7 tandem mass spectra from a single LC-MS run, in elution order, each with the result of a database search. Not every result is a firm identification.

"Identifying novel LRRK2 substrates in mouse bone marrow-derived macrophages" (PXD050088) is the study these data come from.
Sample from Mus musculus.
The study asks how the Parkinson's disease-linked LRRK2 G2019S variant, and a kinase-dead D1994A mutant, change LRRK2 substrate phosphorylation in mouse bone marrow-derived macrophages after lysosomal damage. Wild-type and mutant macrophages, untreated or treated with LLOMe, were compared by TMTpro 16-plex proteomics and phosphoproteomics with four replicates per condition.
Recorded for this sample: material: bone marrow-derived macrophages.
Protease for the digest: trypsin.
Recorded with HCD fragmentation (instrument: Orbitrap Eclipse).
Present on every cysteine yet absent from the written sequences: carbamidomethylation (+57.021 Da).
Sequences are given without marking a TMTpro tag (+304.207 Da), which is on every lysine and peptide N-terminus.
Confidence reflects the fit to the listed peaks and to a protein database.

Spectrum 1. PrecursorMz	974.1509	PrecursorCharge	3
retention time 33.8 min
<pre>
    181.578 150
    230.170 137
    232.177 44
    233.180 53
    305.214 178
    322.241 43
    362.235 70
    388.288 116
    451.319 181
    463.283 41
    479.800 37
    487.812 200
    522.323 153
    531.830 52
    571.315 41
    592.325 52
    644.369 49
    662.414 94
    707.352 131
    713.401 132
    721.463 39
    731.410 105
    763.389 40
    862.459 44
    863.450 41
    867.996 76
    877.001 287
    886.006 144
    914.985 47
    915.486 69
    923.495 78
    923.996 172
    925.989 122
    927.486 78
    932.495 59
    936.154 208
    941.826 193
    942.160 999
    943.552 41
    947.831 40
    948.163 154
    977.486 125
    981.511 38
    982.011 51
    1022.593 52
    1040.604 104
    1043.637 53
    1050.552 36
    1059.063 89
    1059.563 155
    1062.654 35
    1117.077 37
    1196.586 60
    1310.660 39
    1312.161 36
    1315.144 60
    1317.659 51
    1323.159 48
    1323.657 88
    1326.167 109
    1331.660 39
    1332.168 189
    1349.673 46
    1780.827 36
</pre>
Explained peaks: 305.214 is cleaved tag | 362.235 is b1+ | 451.319 is y1+ | 463.283 is b2+ | 487.812 is y5++ | 522.323 is y6-H3PO4++ | 571.315 is y6++ | 592.325 is b3+ | 721.463 is y3+ | 763.389 is b5+ | 862.459 is b6+ | 923.495 is y15-H3PO4++ | 923.996 is y15-H3PO4++ 13C | 977.486 is b7+ | 1043.637 is y6-H3PO4+ | 1059.063 is y18-H3PO4++ | 1059.563 is y18-H3PO4++ 13C | 1310.660 is y8-NH3+ | 1317.659 is b11-H2O+
Top hit: GTENGVN[Deamidated]GTVTSNGADS[Phospho]PRNRK
Assignment confidence: likely
Not ruled out: GTEN[Deamidated]GVNGTVTSNGADS[Phospho]PRNRK (long shot)

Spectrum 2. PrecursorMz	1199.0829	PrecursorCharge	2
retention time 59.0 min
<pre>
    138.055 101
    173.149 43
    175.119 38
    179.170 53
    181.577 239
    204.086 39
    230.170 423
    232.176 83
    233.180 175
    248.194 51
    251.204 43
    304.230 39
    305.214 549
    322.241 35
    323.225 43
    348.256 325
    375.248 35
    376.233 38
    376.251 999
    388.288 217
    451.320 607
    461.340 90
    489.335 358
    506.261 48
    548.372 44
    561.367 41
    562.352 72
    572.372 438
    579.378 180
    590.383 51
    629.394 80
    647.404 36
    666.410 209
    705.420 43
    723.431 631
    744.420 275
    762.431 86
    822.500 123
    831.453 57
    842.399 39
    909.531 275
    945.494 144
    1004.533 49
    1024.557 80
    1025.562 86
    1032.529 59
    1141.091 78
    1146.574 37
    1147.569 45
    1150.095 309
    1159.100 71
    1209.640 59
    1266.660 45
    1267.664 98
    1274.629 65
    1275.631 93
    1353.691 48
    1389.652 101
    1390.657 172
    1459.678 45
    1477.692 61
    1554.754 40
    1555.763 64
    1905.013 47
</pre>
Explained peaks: 305.214 is cleaved tag | 348.256 is a1+ | 376.251 is b1+ | 451.320 is y1+ | 461.340 is a2+ | 489.335 is b2+ | 561.367 is y2-H2O+ | 562.352 is y2-NH3+ | 572.372 is b3-H2O+ | 579.378 is y2+ | 590.383 is b3+ | 629.394 is b4-H2O+ | 647.404 is b4+ | 666.410 is y3+ | 705.420 is y4-H2O+ | 723.431 is y4+ | 744.420 is b5-H2O+ | 762.431 is b5+ | 822.500 is y5+ | 831.453 is b6-H3PO4+ | 909.531 is y6+ | 945.494 is b7-H3PO4+ | 1024.557 is y7+ | 1025.562 is y7+ 13C | 1032.529 is b8-H3PO4+ | 1146.574 is b10-H3PO4+ | 1147.569 is b10-H3PO4+ 13C | 1209.640 is y9+ | 1266.660 is y10+ | 1267.664 is y10+ 13C | 1274.629 is b11-H3PO4+ | 1275.631 is b11-H3PO4+ 13C | 1353.691 is y11+ | 1389.652 is b12-H3PO4+ | 1390.657 is b12-H3PO4+ 13C
Top hit: ALTGDS[Phospho]NSGGQDSVGSQK as its M+1 isotope
Assignment confidence: very likely
Not ruled out: ALT[Phospho]GDSNSGGQDSVGSQK as its M+1 isotope (long shot)
The doubt is over which residue is modified.
Molecular formula: C82[13C]14H161N24[15N]4O40P

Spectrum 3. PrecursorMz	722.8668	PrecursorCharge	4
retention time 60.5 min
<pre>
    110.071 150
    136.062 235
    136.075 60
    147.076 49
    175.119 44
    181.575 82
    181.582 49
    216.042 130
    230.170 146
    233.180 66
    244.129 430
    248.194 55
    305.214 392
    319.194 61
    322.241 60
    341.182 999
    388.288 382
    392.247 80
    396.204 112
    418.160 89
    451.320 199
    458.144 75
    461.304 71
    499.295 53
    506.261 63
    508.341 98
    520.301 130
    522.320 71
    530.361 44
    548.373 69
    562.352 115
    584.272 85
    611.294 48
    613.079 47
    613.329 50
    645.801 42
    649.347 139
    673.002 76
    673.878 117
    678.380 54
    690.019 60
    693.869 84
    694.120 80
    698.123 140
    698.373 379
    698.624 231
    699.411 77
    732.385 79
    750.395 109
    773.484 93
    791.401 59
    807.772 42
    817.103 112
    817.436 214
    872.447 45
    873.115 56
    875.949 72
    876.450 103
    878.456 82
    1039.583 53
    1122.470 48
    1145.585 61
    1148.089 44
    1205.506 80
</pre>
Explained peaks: 110.071 is immonium H | 136.075 is immonium Y | 147.076 is y1+ | 216.042 is immonium Y(ph) | 244.129 is y2+ | 305.214 is cleaved tag | 341.182 is y3+ | 392.247 is b1+ | 520.301 is b2+ | 649.347 is b3+ | 698.123 is precursor-H3PO4++++ | 698.373 is precursor-H3PO4++++ 13C | 698.624 is precursor-H3PO4++++ 13C2 | 699.411 is internal-KHE | 732.385 is b4-H2O+ | 750.395 is b4+ | 773.484 is y4+ | 875.949 is b9-H3PO4++ | 876.450 is b9-H3PO4++ 13C | 1039.583 is y6+ | 1122.470 is b6+ | 1205.506 is b7-H3PO4+
Top hit: SQETY[Phospho]ET[Phospho]LKHEKPPQ as its M+1 isotope
Assignment confidence: very likely
Molecular formula: C103[13C]21H200N24[15N]6O43P2

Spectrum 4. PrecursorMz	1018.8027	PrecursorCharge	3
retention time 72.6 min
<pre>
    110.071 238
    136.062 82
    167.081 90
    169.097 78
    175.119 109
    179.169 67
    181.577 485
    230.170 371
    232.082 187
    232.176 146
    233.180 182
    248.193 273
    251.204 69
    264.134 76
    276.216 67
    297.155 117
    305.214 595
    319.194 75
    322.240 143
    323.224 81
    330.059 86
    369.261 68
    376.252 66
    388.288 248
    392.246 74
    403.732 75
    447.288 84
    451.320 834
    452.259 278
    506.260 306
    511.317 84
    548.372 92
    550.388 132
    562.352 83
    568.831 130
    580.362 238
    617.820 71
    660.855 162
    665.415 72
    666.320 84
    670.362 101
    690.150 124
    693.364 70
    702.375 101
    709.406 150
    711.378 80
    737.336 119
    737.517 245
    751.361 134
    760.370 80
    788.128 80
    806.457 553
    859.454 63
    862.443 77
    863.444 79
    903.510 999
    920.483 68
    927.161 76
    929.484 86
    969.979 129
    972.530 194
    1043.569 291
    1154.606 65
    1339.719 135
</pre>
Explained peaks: 169.097 is internal-PA | 297.155 is internal-PAQ | 305.214 is cleaved tag | 369.261 is b1++ | 403.732 is y4++ | 447.288 is b3-H3PO4++ | 451.320 is y1+ | 452.259 is y5++ | 511.317 is b4-H3PO4++ | 562.352 is y2-H2O+ | 568.831 is b5-H3PO4++ | 580.362 is y2+ | 617.820 is b5++ | 670.362 is y10-H3PO4++ | 709.406 is y3+ | 737.517 is b1+ | 760.370 is b8-H3PO4++ | 806.457 is y4+ | 903.510 is y5+ | 972.530 is y6-H3PO4+ | 1043.569 is y7-H3PO4+ | 1339.719 is y10-H3PO4+
Top hit: KSS[Phospho]QDSDT[Phospho]PAQAS[Phospho]PPEEK
Assignment confidence: toss-up
Not ruled out: KS[Phospho]SQDSDT[Phospho]PAQAS[Phospho]PPEEK (long shot); KSS[Phospho]QDS[Phospho]DTPAQAS[Phospho]PPEEK (long shot); KS[Phospho]SQDS[Phospho]DTPAQAS[Phospho]PPEEK (long shot)
The doubt is over which residue is modified.

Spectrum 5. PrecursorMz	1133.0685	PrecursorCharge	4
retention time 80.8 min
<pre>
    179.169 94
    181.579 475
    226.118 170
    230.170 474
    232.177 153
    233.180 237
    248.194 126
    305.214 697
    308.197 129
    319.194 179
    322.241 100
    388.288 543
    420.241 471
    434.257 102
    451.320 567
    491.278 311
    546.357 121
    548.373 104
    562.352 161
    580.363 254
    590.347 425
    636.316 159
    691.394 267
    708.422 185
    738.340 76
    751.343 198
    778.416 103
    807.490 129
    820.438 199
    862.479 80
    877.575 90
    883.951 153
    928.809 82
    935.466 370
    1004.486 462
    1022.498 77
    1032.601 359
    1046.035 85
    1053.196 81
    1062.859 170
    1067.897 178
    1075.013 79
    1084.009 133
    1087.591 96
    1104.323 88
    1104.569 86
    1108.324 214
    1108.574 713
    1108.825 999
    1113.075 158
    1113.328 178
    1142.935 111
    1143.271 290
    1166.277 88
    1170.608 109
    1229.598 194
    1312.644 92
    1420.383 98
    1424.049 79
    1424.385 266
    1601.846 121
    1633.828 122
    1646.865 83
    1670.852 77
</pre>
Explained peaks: 305.214 is cleaved tag | 308.197 is internal-PPL | 420.241 is b1+ | 451.320 is y1+ | 491.278 is b2+ | 562.352 is a3+ | 580.363 is y2+ | 590.347 is b3+ | 691.394 is b4+ | 708.422 is y3+ | 807.490 is y4+ | 820.438 is b5+ | 935.466 is b6+ | 1004.486 is b7-H3PO4+ | 1032.601 is y6+ | 1046.035 is b17-H3PO4++ | 1067.897 is y25+++ | 1108.324 is precursor-H3PO4++++ | 1108.574 is precursor-H3PO4++++ 13C | 1108.825 is precursor-H3PO4++++ 13C2 | 1142.935 is y27+++ | 1143.271 is y27+++ 13C | 1170.608 is y17++ | 1229.598 is b9-H3PO4+ | 1633.828 is b13-H3PO4+ | 1646.865 is y11+
Top hit: DAVTEDS[Phospho]PQPPLPSVRDEPVRPDQETQQPQVQEK as its M+1 isotope
Assignment confidence: likely
Not ruled out: DAVTEDSPQPPLPS[Phospho]VRDEPVRPDQETQQPQVQEK as its M+1 isotope (long shot)
The doubt is over which residue is modified.

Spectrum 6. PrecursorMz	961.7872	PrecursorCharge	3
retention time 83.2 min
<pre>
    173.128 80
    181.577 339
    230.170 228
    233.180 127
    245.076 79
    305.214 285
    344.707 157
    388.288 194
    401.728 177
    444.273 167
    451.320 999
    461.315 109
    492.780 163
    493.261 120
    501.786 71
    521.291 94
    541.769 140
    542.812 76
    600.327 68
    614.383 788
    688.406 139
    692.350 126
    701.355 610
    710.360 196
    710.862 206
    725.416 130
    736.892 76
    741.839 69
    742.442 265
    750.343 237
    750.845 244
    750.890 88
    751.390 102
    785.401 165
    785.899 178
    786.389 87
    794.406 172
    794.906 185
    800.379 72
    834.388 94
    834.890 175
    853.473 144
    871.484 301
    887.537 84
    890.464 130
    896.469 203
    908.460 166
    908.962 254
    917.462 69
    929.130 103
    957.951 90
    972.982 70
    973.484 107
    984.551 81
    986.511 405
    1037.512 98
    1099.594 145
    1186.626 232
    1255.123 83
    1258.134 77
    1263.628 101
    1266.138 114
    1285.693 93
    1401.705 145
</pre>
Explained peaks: 245.076 is internal-DE | 305.214 is cleaved tag | 344.707 is b4-H3PO4++ | 401.728 is b5-H3PO4++ | 451.320 is y1+ | 461.315 is b1+ | 541.769 is b7-H3PO4++ | 614.383 is y2+ | 688.406 is b4-H3PO4+ | 692.350 is y9-NH3++ | 725.416 is y3-NH3+ | 742.442 is y3+ | 750.343 is b12-H3PO4++ | 750.845 is b12-H3PO4++ 13C | 786.389 is b4+ | 853.473 is y4-H2O+ | 871.484 is y4+ | 986.511 is y5+ | 1099.594 is y6+ | 1186.626 is y7+ | 1285.693 is y8+
Top hit: RTGS[Phospho]NIS[Phospho]GASSDVSLDEQYK as its M+1 isotope
Assignment confidence: long shot
Not ruled out: RTGS[Phospho]NISGASS[Phospho]DVSLDEQYK as its M+1 isotope (long shot); RTGS[Phospho]NISGAS[Phospho]SDVSLDEQYK as its M+1 isotope (long shot); RT[Phospho]GSNIS[Phospho]GASSDVSLDEQYK as its M+1 isotope (long shot)
The doubt is over which residue is modified.

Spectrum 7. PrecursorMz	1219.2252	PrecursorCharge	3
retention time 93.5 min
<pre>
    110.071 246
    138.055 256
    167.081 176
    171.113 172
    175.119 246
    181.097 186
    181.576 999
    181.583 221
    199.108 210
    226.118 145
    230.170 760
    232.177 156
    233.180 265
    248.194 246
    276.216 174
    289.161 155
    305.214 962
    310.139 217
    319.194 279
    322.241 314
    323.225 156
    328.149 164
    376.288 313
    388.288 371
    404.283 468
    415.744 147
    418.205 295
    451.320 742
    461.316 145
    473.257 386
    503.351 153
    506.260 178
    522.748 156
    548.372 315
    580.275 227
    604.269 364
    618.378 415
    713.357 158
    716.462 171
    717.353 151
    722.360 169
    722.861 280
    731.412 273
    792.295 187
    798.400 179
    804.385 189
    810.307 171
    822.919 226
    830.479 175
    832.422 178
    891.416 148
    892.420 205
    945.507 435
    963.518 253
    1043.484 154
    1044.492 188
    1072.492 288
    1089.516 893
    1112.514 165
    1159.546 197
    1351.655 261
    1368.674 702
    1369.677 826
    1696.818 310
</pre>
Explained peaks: 289.161 is y2+ | 305.214 is cleaved tag | 310.139 is internal-PTE-H2O | 328.149 is internal-PTE | 415.744 is b5-H3PO4++ | 418.205 is y3+ | 461.316 is b1+ | 473.257 is b6-H3PO4++ | 604.269 is y5+ | 717.353 is y6+ | 731.412 is b4-H3PO4+ | 804.385 is y7+ | 830.479 is b5-H3PO4+ | 891.416 is y8+ | 892.420 is y8+ 13C | 945.507 is b6-H3PO4+ | 1043.484 is b6+ | 1044.492 is b6+ 13C | 1072.492 is y10-NH3+ | 1089.516 is y10+ | 1368.674 is y13-H3PO4+ | 1369.677 is y13-H3PO4+ 13C
Top hit: RSNS[Phospho]VDTGPSSSLSTPTEPLS[Phospho]PTSSLGEERN as its M+2 isotope
Assignment confidence: toss-up
Not ruled out: RS[Phospho]NSVDTGPSSSLSTPTEPLS[Phospho]PTSSLGEERN as its M+2 isotope (toss-up)
The doubt is over which residue is modified.